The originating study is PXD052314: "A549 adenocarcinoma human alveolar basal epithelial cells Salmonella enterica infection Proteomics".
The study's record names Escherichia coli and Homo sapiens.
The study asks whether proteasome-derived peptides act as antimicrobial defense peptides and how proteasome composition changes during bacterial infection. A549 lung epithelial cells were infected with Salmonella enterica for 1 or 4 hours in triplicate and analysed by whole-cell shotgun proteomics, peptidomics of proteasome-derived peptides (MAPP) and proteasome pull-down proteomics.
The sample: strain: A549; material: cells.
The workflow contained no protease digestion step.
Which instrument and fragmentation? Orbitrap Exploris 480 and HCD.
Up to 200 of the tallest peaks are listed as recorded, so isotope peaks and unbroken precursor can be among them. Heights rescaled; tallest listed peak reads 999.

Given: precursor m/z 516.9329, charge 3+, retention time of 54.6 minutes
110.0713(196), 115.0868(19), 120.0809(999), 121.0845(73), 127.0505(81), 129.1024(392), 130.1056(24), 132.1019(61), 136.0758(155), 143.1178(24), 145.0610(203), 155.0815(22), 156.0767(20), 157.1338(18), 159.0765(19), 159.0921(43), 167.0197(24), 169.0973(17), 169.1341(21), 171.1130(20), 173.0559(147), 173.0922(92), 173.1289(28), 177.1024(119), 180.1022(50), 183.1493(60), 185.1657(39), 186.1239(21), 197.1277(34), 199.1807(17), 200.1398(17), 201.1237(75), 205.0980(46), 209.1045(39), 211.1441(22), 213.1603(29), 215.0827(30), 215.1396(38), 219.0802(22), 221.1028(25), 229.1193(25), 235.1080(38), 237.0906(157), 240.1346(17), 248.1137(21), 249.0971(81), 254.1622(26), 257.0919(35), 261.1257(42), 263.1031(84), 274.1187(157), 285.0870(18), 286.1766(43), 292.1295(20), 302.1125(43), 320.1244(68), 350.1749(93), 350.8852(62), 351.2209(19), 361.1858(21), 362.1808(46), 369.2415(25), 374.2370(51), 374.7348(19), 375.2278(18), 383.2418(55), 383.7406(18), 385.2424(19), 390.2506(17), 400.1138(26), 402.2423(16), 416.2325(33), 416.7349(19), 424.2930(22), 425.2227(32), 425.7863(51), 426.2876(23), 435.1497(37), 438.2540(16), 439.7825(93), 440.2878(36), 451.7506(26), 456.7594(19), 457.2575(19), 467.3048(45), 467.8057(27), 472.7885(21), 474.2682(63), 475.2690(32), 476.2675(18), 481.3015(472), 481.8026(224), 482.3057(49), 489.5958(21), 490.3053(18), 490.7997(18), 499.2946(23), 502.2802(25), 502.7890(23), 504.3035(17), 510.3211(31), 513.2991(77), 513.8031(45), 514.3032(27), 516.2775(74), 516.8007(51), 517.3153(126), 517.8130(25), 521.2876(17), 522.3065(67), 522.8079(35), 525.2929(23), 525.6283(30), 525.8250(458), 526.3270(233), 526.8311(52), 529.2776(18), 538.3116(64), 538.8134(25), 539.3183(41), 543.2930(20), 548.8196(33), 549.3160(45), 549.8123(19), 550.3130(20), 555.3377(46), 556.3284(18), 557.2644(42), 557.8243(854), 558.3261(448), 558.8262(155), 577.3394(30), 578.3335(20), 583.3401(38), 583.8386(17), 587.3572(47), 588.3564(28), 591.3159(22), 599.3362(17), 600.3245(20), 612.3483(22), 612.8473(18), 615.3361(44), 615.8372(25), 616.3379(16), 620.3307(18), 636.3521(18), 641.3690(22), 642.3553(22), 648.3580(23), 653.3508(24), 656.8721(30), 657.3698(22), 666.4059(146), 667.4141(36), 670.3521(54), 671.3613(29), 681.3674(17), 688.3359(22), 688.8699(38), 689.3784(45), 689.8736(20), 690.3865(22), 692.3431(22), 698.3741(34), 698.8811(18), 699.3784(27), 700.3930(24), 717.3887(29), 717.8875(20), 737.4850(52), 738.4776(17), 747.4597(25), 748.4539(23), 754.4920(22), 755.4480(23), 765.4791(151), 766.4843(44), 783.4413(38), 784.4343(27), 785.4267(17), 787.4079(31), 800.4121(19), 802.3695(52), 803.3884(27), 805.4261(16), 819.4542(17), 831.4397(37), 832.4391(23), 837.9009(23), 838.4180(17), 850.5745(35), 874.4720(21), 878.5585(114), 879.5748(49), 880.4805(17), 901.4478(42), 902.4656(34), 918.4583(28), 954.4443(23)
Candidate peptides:
1. DGFDPRGNIKVLM[Oxidation]A, 99%
PTMs: oxidation on M13; Chemical formula: C67H109N19O21S; Monoisotopic mass: 1547.7766 Da; Precursor error: +0.2 ppm; Intensity explained: 42%; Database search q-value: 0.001; Species: Homo sapiens; Precursor neutral mass: 1547.777 Da; Residues the ladder does not order: P5-I9, K10-V11, M13-A14
Peak annotations: imm. F (120.0809), imm. F isotope (121.0845), a2 (145.0610), b2 (173.0559), y2-CH4SO (173.0922), y2-H2O (219.0802), y2 (237.0906), y3-CH4SO (286.1766), a3 (292.1295), b3-H2O (302.1125), b3 (320.1244), y3 (350.1749), y4-CH4SO (385.2424), internal PRGN (425.2227), b4 (435.1497), y10-CH4SO^2 (525.8250), y10-CH4SO^2 isotope (526.3270), y10-CH4SO^2 2nd isotope (526.8311), internal PRGNI (538.3116), internal PRGNI isotope (539.3183), y10-NH3^2 (549.3160), y10^2 (557.8243), y10^2 isotope (558.3261), y10^2 2nd isotope (558.8262), y5 (577.3394), y11-CH4SO^2 (583.3401), y11-CH4SO^2 isotope (583.8386), y11^2 (615.3361), y11^2 isotope (615.8372), y11^2 2nd isotope (616.3379), y12-CH4SO^2 (656.8721), y12-CH4SO^2 isotope (657.3698), internal PRGNIK (666.4059), internal PRGNIK isotope (667.4141), y12^2 (688.8699), y13^2 (717.3887), y13^2 isotope (717.8875), b9-H2O (954.4443)